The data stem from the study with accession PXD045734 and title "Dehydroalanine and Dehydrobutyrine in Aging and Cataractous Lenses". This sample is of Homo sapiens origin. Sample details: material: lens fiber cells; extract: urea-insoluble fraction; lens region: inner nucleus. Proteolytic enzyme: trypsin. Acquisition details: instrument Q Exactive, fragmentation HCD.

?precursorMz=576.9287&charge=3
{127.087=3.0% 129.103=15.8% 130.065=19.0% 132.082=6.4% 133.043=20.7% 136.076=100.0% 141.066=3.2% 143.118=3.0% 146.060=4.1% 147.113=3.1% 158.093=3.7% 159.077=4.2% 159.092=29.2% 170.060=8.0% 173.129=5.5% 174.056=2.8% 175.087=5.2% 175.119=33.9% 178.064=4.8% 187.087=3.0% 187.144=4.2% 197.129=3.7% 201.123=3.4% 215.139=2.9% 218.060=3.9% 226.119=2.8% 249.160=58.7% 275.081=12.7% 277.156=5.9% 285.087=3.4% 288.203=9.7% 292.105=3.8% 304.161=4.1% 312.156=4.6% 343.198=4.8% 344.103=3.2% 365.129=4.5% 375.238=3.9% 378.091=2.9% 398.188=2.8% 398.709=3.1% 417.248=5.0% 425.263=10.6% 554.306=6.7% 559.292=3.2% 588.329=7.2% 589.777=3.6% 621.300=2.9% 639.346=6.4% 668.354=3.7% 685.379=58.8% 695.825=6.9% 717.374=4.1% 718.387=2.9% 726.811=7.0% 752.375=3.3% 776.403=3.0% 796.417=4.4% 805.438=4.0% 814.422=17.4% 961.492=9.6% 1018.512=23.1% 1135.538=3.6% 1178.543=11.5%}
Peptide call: YIGGC(cam)C(cam)GFEPYHIR (99%)
Modifications: carbamidomethylation on C5 and carbamidomethylation on C6
Formula: C77H109N21O21S2
Calculated monoisotopic mass: 1727.7548 Da
Precursor mass error: +5.5 ppm
Bond coverage: 10 of 13
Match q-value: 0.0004
Measured neutral mass: 1727.764 Da
Order not fixed by the main ion series: Y1-I2, G3-C5
Assignments:
| m/z | ion |
|---|---|
| 133.04 | immonium C(cam) |
| 136.08 | immonium Y |
| 158.09 | y1-NH3 |
| 175.12 | y1 |
| 218.06 | int(GC(cam)) |
| 249.16 | a2 |
| 275.08 | int(GGC(cam)) |
| 277.16 | b2 |
| 288.20 | y2 |
| 365.13 | int(C(cam)GF) |
| 378.09 | int(GC(cam)C(cam)) |
| 398.71 | y6-H2O 2+ |
| 425.26 | y3 |
| 588.33 | y4 |
| 589.78 | y9 2+ |
| 668.35 | y5-NH3 |
| 685.38 | y5 |
| 726.81 | y12 2+ |
| 796.42 | y6-H2O |
| 814.42 | y6 |
| 961.49 | y7 |
| 1018.51 | y8 |
| 1178.54 | y9 |